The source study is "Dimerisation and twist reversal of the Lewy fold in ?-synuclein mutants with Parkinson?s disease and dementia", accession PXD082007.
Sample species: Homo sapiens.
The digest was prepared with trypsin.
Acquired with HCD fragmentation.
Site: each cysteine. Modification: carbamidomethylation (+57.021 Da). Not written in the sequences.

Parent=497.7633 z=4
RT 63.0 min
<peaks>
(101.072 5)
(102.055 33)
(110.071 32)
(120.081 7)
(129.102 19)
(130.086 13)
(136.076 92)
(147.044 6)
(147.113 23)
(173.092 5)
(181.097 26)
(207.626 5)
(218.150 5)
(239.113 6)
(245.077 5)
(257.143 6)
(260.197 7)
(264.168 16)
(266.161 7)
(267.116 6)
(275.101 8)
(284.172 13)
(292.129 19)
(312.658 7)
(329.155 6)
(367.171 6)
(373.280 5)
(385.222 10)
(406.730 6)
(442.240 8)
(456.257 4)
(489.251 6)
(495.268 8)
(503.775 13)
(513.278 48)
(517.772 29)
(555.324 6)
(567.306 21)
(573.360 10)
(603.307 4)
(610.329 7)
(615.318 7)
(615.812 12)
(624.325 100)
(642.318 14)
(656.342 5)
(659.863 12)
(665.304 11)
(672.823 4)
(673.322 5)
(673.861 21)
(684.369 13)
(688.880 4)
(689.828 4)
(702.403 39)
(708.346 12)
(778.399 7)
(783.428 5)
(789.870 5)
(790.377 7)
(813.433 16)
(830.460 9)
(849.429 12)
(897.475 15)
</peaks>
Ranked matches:
* GDRILEVNHVNVEGATHK | 0.99
Modified residues: none
Formula: C84H138N28O28
Theoretical neutral mass: 1987.0235 Da
Precursor error: +0.3 ppm
Bond coverage: 15 of 17
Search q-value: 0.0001
Protein: Sorting nexin-27 (SNX27, Q96L92)
Protein positions: 98-115
Protein's organism: Homo sapiens
Order not shown by the fragments: G1-R3
Annotation:
102.055 → imm(E)
110.071 → imm(H)
129.102 → y(1)-H2O
130.086 → y(1)-NH3
147.113 → y(1)
173.092 → internal AT
239.113 → internal TH
257.143 → y(5)^2
266.161 → y(2)-H2O
284.172 → y(2)
312.658 → y(6)-H2O^2
329.155 → b(3)
367.171 → internal GATH
385.222 → y(3)
442.240 → b(4)
456.257 → y(4)
495.268 → y(5)-H2O
513.278 → y(5)
517.772 → b(9)^2
555.324 → b(5)
567.306 → b(10)^2
603.307 → y(11)^2
615.318 → b(11)-H2O^2
615.812 → b(11)-NH3^2
624.325 → b(11)^2
642.318 → y(6)
673.861 → b(12)^2
684.369 → b(6)
708.346 → y(13)-H2O^2
783.428 → b(7)
897.475 → b(8)